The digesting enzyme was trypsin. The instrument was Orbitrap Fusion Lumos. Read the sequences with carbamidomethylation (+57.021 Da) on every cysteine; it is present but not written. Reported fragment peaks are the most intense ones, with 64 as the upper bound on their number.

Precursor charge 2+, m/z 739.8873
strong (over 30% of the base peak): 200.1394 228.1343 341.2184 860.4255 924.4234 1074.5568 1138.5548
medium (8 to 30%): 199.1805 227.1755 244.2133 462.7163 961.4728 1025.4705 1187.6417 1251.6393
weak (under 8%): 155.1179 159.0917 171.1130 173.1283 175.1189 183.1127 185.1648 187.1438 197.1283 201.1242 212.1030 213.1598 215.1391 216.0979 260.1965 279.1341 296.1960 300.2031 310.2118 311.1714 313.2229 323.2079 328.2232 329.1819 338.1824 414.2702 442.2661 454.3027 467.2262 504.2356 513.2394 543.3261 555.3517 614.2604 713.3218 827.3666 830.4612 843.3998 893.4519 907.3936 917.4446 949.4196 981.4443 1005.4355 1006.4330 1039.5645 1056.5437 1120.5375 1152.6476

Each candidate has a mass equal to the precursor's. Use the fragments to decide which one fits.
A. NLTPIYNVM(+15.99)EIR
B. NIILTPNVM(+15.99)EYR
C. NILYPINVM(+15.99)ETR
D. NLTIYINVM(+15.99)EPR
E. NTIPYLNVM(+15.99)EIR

NIILTPNVM(+15.99)EYR (B). Tally of matched b and y ions: 4 for A, 16 for B, 6 for C, 5 for D and 3 for E.

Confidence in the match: secure, 99%
Annotated peaks:
m/z 175.1189: y1
m/z 338.1824: y2
m/z 467.2262: y3
m/z 614.2604: y4
m/z 713.3218: y5
m/z 827.3666: y6
m/z 924.4234: y7
m/z 462.7163: y7^2+
m/z 1025.4705: y8
m/z 513.2394: y8^2+
m/z 1138.5548: y9
m/z 1251.6393: y10
m/z 228.1343: b2
m/z 341.2184: b3
m/z 454.3027: b4
m/z 555.3517: b5
m/z 860.4255: y7-CH4SO
m/z 907.3936: y7-NH3
m/z 961.4728: y8-CH4SO
m/z 504.2356: y8-H2O^2+
m/z 1074.5568: y9-CH4SO
m/z 1120.5375: y9-H2O
m/z 1187.6417: y10-CH4SO
m/z 323.2079: b3-H2O
m/z 200.1394: a2
m/z 313.2229: a3
m/z 187.1438: internal LT-CO
m/z 197.1283: internal LT-H2O
m/z 199.1805: internal II-CO
m/z 212.1030: internal PN
m/z 215.1391: internal LT
m/z 227.1755: internal II
m/z 310.2118: internal ILT-H2O
m/z 311.1714: internal PNV
m/z 328.2232: internal ILT